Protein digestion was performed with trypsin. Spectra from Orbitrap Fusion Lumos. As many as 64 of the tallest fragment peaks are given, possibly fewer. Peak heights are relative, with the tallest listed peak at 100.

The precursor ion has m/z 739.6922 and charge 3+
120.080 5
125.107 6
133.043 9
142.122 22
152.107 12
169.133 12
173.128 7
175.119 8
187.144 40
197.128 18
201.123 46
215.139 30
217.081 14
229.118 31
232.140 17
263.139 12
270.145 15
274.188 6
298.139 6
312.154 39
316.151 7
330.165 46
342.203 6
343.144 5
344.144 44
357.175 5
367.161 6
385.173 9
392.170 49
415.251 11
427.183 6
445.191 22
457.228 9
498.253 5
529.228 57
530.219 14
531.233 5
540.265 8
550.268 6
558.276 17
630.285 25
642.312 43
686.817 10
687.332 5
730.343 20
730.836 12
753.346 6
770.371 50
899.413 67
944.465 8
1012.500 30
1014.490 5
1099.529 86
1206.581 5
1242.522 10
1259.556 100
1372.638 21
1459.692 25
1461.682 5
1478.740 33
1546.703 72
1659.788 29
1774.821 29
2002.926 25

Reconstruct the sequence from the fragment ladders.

Neutral precursor mass: 2216.055 Da, from m/z 739.6922 at charge 3+.

The y-ion series, read from the C-terminus, with a start of 19.018 (water plus a proton):
y1 175.119: +156.101 = R
y2 232.140: +57.021 = G
y3 392.170: +160.030 = C(+57.02)
y4 529.228: +137.058 = H
y5 642.312: +113.084 = L/I
y6 770.371: +128.059 = Q
y7 899.413: +129.042 = E
y8 1012.500: +113.087 = L/I
y9 1099.529: +87.029 = S
y10 1259.556: +160.027 = C(+57.02)
y11 1372.638: +113.082 = L/I
y13 1546.703: +174.065 = tentatively S + S
y14 1659.788: +113.085 = L/I
y15 1774.821: +115.033 = D
y17 2002.926: +228.105 = a gap that may be D + L/I, or E + V, or M + P, or N + N (this step gives no order)
What remains between the final y ion and the whole peptide (MH+)? 214.14 = a gap that may be L/I + T (this step gives no order)

b-ion ladder, read starting at the N-terminus, from a single proton (1.007):
b2 215.139: +214.132 = a gap that may be L/I + T (this step gives no order)
b3 330.165: +115.026 = D
b5 558.276: +228.111 = a gap that may be D + L/I, or E + V, or M + P (this step gives no order)

The complement of y 1774.821 lies 113.08 from b 330.165: L/I

So far the sequence reads {214.132}DLDL{174.065}LC[Carbamidomethyl]SLEQLHC[Carbamidomethyl]GR, with masses in place of the unread parts. L stands for leucine or isoleucine, which have the same mass.

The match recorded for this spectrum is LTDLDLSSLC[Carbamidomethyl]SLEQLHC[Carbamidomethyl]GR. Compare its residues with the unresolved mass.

LT weighs 214.132, for the gap of 214.132.
SS weighs 174.064, for the gap of 174.065.
Its calculated mass is 2216.057 Da, and the precursor gives 2216.055.

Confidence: confident, 99%
Assigned peaks:
  175.119 y1
  232.140 y2
  392.170 y3
  529.228 y4
  642.312 y5
  770.371 y6
  899.413 y7
  1012.500 y8
  1099.529 y9
  550.268 y9^2+
  1259.556 y10
  630.285 y10^2+
  1372.638 y11
  730.343 y12^2+
  1546.703 y13
  1659.788 y14
  1774.821 y15
  2002.926 y17
  215.139 b2
  330.165 b3
  558.276 b5
  753.346 y6-NH3
  1242.522 y10-NH3
  197.128 b2-H2O
  312.154 b3-H2O
  540.265 b5-H2O
  187.144 a2
  173.128 LS-CO internal
  201.123 LS internal
  217.081 TD internal
  229.118 DL internal
  298.139 DLS-H2O internal
  316.151 DLS internal
  342.203 LDL internal
  344.144 DLD internal
  445.191 TDLD internal
  457.228 DLDL internal
  133.043 immonium C(cam)